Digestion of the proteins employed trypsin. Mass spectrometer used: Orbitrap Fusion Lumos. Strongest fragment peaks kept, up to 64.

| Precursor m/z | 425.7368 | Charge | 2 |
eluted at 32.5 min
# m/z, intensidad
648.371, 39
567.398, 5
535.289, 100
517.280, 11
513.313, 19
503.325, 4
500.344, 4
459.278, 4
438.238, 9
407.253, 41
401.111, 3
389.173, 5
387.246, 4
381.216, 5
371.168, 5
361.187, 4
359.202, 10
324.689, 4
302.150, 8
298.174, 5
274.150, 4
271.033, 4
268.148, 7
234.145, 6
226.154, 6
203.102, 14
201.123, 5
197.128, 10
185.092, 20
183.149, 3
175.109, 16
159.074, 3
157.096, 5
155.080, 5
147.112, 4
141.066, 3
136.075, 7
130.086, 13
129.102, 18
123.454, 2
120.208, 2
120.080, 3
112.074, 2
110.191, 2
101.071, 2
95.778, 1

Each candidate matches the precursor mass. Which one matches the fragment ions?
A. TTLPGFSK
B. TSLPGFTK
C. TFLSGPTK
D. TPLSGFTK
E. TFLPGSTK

Choice A, TTLPGFSK.

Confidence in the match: near certain
Ions assigned: 120.080 (F immonium); 129.102 (y1-H2O); 130.086 (y1-NH3); 147.112 (y1); 155.080 (internal-PG); 175.109 (a2); 185.092 (b2-H2O); 203.102 (b2); 234.145 (y2); 268.148 (y5^2); 298.174 (b3-H2O); 302.150 (internal-PGF); 324.689 (y6^2); 381.216 (y3); 438.238 (y4); 517.280 (y5-H2O); 535.289 (y5); 648.371 (y6)